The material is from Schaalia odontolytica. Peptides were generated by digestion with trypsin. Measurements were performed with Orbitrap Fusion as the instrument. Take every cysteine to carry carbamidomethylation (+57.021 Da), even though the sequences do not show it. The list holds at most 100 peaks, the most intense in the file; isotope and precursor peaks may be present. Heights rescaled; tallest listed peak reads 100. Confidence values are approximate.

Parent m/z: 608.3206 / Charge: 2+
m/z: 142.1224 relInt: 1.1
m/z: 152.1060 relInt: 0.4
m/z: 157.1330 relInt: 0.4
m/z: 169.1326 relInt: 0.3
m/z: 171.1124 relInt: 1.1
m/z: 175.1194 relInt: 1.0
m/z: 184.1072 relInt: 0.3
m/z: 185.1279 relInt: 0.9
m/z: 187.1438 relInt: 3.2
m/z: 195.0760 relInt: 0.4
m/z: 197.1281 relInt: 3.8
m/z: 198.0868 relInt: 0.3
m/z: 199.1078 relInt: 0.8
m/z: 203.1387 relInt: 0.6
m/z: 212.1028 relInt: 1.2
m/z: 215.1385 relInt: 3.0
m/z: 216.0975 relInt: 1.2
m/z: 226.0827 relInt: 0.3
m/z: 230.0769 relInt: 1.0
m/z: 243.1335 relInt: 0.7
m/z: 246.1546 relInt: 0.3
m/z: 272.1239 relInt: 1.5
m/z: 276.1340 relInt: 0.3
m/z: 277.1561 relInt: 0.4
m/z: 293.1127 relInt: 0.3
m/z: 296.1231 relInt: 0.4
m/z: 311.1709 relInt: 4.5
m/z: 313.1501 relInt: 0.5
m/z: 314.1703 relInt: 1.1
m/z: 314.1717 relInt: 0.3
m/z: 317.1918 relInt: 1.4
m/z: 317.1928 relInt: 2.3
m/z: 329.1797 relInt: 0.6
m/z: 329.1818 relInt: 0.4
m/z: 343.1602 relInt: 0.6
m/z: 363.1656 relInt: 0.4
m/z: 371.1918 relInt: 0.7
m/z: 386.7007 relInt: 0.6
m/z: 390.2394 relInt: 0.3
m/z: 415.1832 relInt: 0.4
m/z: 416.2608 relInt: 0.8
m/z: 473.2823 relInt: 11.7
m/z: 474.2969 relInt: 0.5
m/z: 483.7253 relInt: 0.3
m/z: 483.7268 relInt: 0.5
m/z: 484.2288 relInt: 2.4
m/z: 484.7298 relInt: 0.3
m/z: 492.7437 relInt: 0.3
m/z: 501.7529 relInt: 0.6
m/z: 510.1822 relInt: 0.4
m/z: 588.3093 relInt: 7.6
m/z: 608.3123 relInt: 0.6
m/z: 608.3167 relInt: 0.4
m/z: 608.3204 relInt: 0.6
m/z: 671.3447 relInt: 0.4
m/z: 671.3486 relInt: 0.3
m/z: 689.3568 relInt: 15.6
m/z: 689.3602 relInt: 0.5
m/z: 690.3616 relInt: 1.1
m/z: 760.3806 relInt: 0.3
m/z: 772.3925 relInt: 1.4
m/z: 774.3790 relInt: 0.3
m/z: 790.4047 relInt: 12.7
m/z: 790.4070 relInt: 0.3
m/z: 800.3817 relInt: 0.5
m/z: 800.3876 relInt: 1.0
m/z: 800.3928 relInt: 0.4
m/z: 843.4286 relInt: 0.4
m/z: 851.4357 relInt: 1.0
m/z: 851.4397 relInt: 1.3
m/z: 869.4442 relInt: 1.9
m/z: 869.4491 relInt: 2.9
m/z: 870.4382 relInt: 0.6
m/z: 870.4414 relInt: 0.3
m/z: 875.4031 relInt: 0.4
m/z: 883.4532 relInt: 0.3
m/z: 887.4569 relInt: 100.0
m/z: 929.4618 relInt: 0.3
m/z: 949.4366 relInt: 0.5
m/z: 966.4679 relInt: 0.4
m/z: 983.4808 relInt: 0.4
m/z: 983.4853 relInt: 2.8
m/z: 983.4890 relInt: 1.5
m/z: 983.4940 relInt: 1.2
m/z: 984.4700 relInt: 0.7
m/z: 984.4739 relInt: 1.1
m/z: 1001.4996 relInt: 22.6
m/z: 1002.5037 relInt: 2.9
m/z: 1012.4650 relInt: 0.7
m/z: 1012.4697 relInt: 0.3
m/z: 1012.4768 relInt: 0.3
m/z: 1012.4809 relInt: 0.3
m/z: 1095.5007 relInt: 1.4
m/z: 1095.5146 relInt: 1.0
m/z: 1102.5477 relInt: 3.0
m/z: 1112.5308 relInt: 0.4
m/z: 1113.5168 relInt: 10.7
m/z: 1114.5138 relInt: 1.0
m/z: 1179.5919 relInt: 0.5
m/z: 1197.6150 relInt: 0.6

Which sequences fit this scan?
{"LTNPTTDGVAAR": 0.99}

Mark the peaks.
175.1194 is y1, 246.1546 is y2, 317.1928 is y3, 416.2608 is y4, 473.2823 is y5, 588.3093 is y6, 689.3568 is y7, 790.4047 is y8, 887.4569 is y9, 1001.4996 is y10, 1102.5477 is y11, 215.1385 is b2, 329.1818 is b3, 800.3817 is b8, 671.3447 is y7-H2O, 772.3925 is y8-H2O, 386.7007 is y8-H2O^2+, 869.4491 is y9-H2O, 983.4890 is y10-H2O, 984.4739 is y10-NH3, 492.7437 is y10-NH3^2+, 197.1281 is b2-H2O, 311.1709 is b3-H2O, 187.1438 is a2, 608.3204 is precursor^2+, 171.1124 is int(VA), 184.1072 is int(NP-CO), 198.0868 is int(TN-H2O), 199.1078 is int(PT), 212.1028 is int(NP), 216.0975 is int(TN), 272.1239 is int(DGV), 313.1501 is int(TNP), 343.1602 is int(DGVA), 415.1832 is int(PTTD), 690.3616 is y7 iso1, 1002.5037 is y10 iso1

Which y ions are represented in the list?
y1, y2, y3, y4, y5, y6, y7, y8, y9, y10 and y11.

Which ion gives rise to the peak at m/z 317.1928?
Ion: y3. m/z: 317.1928. Corresponds to the last 3 residues (AAR), charge 1+.

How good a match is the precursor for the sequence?
The calculated value is m/z 608.3200, and the resulting error is +0.9 ppm.

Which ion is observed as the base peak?
The signal at m/z 887.4569 corresponds to y9, namely the last 9 residues (PTTDGVAAR), charge 1+.